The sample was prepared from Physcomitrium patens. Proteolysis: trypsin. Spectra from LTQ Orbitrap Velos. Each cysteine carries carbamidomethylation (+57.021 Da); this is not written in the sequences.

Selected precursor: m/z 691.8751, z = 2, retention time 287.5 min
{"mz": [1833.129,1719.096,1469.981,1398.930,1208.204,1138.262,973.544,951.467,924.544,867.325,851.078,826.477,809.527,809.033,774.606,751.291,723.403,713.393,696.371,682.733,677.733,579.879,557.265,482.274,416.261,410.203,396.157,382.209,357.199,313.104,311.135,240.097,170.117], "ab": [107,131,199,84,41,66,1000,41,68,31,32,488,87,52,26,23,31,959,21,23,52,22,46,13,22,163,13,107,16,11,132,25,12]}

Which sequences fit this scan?
[-17.0265]-QQAVFLPAELAGR
How sure: 0.99
Also possible: -

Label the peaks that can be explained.
240.097  b2
311.135  b3
357.199  y7++
382.209  a4
410.203  b4
416.261  y4
696.371  y7-NH3
713.393  y7
826.477  y8
973.544  y9

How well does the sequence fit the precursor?
The expected m/z is 691.8750, making the error +0.2 ppm.